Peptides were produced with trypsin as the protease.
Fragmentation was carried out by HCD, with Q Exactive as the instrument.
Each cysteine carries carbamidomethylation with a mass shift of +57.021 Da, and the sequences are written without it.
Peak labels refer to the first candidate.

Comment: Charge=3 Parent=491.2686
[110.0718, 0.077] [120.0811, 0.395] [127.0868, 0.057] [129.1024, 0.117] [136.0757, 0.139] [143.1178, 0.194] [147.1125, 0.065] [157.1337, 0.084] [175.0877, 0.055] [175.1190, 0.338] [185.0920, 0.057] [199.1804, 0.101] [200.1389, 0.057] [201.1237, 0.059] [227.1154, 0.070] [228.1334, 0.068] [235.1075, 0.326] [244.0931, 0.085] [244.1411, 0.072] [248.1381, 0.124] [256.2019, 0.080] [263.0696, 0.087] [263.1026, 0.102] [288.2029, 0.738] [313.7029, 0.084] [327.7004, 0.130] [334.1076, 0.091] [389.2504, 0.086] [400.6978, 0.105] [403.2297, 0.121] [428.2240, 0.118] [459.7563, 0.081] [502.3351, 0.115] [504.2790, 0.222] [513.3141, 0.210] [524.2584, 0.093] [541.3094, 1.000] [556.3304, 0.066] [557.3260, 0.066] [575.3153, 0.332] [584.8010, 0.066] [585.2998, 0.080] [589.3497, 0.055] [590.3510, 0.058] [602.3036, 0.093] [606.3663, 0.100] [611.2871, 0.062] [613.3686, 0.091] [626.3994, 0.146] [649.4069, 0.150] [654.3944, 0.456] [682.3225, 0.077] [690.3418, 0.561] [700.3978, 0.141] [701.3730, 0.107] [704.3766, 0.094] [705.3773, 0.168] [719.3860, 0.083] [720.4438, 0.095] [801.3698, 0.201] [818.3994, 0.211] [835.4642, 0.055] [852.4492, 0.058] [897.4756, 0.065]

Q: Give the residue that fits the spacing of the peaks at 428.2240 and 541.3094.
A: It works out to 113.0854, which fits leucine or isoleucine (L/I) (residue mass 113.0841).

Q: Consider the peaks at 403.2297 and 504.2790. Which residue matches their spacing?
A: Between the peaks lies a gap of 101.0493, matching threonine (T), for which the residue mass is 101.0477.

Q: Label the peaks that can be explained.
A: 175.12: y1 +R; 288.20: y2 +L; 403.23: y3 +D; 504.28: y4 +T; 575.32: y5 +A; 690.34: y6 +D; 818.40: y7 +Q; 244.14: b2 +SR; 428.22: b4 +PS; 541.31: b5 +L; 654.39: b6 +L; 327.70: b6 2+; 897.48: b8 +QD; 801.37: y7-NH3; 400.70: y7-H2O 2+; 227.12: b2-NH3; 513.31: a5; 626.40: a6; 185.09: int. PS; 201.12: int. SL; 244.09: int. QD

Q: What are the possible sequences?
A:
- SRPSLLQDATDLR (confidence 99%)